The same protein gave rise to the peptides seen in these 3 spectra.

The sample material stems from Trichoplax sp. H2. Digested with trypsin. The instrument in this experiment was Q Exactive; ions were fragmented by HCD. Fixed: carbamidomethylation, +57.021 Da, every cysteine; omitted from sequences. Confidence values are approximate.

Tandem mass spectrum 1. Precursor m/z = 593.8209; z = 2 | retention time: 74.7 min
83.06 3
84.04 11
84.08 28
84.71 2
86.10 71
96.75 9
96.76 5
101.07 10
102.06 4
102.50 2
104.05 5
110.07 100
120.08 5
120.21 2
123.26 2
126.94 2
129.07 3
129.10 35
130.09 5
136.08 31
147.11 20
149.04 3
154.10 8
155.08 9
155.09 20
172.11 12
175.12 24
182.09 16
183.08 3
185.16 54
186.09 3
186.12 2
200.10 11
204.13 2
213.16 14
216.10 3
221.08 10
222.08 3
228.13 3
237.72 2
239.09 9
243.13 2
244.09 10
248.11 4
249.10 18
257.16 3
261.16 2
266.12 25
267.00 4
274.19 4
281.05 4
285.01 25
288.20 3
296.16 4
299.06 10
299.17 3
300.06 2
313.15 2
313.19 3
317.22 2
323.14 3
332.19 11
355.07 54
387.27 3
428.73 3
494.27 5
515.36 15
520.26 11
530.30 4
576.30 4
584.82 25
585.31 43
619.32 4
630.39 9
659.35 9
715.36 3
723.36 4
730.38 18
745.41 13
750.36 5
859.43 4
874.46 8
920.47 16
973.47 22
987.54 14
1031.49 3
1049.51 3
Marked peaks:
  175.12 y1
  274.19 y2
  387.27 y3
  515.36 y4
  630.39 y5
  745.41 y6
  874.46 y7
  987.54 y8
  494.27 y8(2+)
  200.10 b2
  313.19 b3
  257.16 y2-17
  428.73 y7-18(2+)
  182.09 b2-18
  183.08 b2-17
  296.16 b3-17
  101.07 a1
  172.11 a2
  584.82 precursor-18(2+)
  585.31 precursor-17(2+)
  84.04 immonium E-18
  84.08 immonium K-17
  86.10 immonium L/I
  102.06 immonium E
Interpretation: QALEDDKLVR 0.90
Likely interfering peptide: VINEAEQNLR (2+), giving b2 213.16, y2 288.20, y4 530.30, y5 659.35, y6 730.38, y8 973.47

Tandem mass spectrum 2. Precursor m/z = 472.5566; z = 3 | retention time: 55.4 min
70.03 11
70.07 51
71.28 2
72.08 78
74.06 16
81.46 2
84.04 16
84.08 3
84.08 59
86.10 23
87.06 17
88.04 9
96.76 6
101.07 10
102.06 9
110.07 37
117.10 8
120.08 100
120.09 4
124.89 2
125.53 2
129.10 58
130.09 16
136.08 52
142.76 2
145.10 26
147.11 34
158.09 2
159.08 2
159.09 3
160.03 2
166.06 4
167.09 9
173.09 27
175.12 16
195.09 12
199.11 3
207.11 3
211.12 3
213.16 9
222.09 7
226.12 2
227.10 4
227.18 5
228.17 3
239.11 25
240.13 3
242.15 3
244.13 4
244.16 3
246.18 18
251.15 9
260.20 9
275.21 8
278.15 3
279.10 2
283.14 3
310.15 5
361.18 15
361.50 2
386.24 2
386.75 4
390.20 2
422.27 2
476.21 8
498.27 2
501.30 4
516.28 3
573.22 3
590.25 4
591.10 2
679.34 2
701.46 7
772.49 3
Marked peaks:
  175.12 y1
  361.18 y3
  476.21 y4
  590.25 y5
  516.28 b5
  679.34 b6
  158.09 y1-17
  573.22 y5-17
  199.11 b2-17
  498.27 b5-18
  72.08 immonium V
  84.04 immonium E-18
  84.08 immonium K-17
  87.06 immonium N
  88.04 immonium D
  102.06 immonium E
  120.08 immonium F
  136.08 immonium Y
Interpretation: KSNSVYFNDGER 0.99

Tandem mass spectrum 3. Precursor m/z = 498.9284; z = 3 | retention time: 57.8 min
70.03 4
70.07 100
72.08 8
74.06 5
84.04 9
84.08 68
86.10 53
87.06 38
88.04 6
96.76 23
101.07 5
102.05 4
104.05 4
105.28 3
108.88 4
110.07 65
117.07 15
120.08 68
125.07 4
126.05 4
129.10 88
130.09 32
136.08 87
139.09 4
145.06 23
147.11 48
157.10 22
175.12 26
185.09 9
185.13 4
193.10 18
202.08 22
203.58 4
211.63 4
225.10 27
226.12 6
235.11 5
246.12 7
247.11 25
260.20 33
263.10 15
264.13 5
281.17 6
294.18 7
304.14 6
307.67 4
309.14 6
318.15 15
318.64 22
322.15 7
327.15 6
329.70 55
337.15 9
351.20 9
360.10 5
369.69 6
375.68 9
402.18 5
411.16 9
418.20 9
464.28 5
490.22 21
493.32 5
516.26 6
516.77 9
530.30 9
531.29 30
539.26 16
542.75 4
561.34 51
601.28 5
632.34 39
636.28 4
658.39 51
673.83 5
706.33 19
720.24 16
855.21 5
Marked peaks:
  147.11 y1
  74.06 y1(2+)
  294.18 y2
  351.20 y3
  464.28 y4
  561.34 y5
  281.17 y5(2+)
  658.39 y6
  329.70 y6(2+)
  185.09 b2
  322.15 b3
  129.10 y1-18
  130.09 y1-17
  304.14 b3-18
  157.10 a2
  225.10 HS internal
  411.16 HSAD internal
  70.07 immonium P
  84.08 immonium K-17
  86.10 immonium L/I
  87.06 immonium N
  88.04 immonium D
  110.07 immonium H
  120.08 immonium F
Interpretation: SPHSADKNPPIGFK 0.99
Likely interfering peptide: SGGYTLQDR (2+), giving b2 145.06, y1 175.12, b3 202.08, y3 418.20, y4 531.29, y5 632.34

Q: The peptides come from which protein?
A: Anoctamin (TRIADDRAFT_54261, B3RRJ5, Trichoplax adhaerens).

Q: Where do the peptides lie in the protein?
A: SPHSADKNPPIGFK (28-41), KSNSVYFNDGER (90-101), QALEDDKLVR (886-895).

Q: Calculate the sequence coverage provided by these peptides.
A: 36 of 900 amino acid residues (4%).